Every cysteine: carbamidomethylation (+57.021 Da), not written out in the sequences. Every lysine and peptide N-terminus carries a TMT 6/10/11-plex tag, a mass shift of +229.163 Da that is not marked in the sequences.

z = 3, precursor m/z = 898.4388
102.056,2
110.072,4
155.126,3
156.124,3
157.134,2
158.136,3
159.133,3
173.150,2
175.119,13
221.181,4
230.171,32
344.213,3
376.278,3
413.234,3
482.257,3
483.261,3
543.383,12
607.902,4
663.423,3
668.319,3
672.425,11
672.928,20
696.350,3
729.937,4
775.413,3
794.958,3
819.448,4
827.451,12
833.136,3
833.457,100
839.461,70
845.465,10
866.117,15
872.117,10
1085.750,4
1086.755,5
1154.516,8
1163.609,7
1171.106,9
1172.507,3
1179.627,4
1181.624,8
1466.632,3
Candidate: GGS[Phospho]S[Phospho]GEELEDEEPVKKR
Confidence: 90%
Modifications: phosphorylation on S3 and phosphorylation on S4; Precursor error: -0.8 ppm; Intensity explained: 22%; From protein: Hepatoma-derived growth factor-related protein 2 (Hdgfl2, Q3UMU9); Position in protein: 364-380; Protein's organism: Mus musculus; Precursor neutral mass: 2692.295 Da; Residues whose order the peaks leave open: G1-G2, S3-E9, P13-K16
Interpreted peaks:
230.171 whole tag
175.119 y1
543.383 y5^2
672.425 y7^2
1086.755 y5 M+1
607.902 y6^2
729.937 y8^2
1085.750 y5
413.234 b3-H3PO4
344.213 b2
663.423 y7-H2O^2
102.056 immonium E

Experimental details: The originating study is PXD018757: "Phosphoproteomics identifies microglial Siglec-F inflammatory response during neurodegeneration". Species sampled: Mus musculus. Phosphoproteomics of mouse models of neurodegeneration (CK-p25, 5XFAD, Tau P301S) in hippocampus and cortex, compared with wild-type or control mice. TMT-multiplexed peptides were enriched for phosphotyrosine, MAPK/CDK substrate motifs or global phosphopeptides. Urea lysis, trypsin digestion, TMT 6/10-plex labelling, pTyr IP plus IMAC, pSer/pThr motif IP, high-pH fractionation, Fe-NTA; nanoLC-MS/MS on Q Exactive Plus/HF-X Orbitrap, HCD. Sample conditions: method: TMT labelled, phosphopeptide enrichment, LC-MS/MS. The protein sample was treated with trypsin for digestion. Precursor fragmentation: HCD.